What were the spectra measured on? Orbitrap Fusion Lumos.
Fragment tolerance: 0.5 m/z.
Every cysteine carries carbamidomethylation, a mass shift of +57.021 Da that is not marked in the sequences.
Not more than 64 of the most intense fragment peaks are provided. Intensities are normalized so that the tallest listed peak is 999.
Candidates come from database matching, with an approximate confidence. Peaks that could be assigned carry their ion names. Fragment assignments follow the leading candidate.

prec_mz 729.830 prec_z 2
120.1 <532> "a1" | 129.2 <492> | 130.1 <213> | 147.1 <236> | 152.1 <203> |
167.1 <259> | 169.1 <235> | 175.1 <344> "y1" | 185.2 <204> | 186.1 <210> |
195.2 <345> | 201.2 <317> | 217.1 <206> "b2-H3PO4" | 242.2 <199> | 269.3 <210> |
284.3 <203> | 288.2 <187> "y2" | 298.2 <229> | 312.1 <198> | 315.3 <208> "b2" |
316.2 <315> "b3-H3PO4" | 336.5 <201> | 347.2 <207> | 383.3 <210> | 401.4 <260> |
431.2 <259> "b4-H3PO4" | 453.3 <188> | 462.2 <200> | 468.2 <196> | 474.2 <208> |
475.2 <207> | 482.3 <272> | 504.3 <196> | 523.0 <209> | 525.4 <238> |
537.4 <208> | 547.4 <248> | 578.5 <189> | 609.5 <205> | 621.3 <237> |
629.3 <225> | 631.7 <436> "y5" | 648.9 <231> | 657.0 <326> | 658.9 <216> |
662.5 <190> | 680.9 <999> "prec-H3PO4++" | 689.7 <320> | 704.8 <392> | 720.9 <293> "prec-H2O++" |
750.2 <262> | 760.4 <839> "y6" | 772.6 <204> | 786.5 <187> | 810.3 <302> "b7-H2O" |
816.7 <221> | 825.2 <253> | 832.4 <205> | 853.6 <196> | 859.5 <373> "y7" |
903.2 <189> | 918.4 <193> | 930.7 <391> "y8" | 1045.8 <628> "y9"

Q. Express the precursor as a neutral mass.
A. The value is 1457.645 Da, the product of (m/z − 1.00728) and 2.

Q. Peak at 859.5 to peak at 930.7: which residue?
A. The distance between the peaks is 71.2, which fits the residue mass of alanine (A), 71.0.

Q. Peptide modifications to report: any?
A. Yes, the peptide is modified: oxidation on M1 and phosphorylation on S2.

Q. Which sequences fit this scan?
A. M(ox)S(ph)VDAVEIETLR
Reliability: 0.99

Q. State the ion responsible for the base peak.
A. m/z 680.9 is assigned as prec-H3PO4++, that is, the whole peptide after loss of phosphoric acid.